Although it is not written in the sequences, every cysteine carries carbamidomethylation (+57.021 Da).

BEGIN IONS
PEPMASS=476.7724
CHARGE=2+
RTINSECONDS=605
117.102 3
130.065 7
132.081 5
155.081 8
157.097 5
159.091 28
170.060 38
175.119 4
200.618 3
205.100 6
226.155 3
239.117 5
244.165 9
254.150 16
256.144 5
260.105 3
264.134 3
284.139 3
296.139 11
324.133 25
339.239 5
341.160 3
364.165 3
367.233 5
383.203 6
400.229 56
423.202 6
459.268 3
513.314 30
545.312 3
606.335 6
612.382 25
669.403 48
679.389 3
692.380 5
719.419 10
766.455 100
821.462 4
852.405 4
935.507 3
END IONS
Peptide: WPGVLPAGR
Probability: 99%
Molecular formula: C45H69N13O10; Monoisotopic mass: 951.5290 Da; Bonds covered: 6 of 8; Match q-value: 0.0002; Precursor neutral mass: 951.530 Da
Peak labels:
mz,ion
155.081,PG internal
157.097,GV internal
159.091,imm W
175.119,y1+
200.618,y4++
254.150,PGV internal
256.144,a2+
284.139,b2+
341.160,b3+
367.233,PGVL internal
383.203,y4-NH3+
400.229,y4+
513.314,y5+
612.382,y6+
669.403,y7+
766.455,y8+

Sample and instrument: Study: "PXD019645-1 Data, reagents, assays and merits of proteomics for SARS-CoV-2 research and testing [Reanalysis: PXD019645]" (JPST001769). The sample was digested using trypsin. Tandem mass spectra were obtained on Orbitrap Fusion Lumos.